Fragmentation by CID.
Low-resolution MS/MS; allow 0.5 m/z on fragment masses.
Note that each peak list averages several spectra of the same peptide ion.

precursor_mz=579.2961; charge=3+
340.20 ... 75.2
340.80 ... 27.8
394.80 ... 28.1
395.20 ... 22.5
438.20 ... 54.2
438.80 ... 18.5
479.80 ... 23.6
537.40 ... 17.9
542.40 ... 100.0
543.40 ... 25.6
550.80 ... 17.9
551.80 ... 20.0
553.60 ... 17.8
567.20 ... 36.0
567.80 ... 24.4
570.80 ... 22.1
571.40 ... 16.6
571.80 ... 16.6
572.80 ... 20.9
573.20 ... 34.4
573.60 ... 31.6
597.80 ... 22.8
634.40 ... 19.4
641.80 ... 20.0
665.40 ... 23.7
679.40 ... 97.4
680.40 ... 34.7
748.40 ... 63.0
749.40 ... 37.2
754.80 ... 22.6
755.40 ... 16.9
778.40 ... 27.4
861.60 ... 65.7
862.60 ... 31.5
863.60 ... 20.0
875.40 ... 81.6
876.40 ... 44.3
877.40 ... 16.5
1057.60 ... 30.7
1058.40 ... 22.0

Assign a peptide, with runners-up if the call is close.
ARPEFM(ox)LPVHFYGR (near certain)

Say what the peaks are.
y4 (542.40), y5 (679.40), y7 (875.40), y5^2 (340.20), b7 (861.60), b6 (748.40), y7^2 (438.20), y7 isotope (876.40), b6 isotope (749.40), y5 isotope (680.40), p-H2O^3 (573.60), b7 isotope (862.60), b9 (1057.60), y6 (778.40), y4 isotope (543.40), b8^2 (479.80), b10^2 (597.80), y12^2 (754.80), y3 (395.20), b9 isotope (1058.40), y10^2 (641.80)

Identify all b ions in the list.
b6, b7, b8, b9 and b10.

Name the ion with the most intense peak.
That's y4 at m/z 542.40, in other words the last 4 residues (FYGR), charge 1+.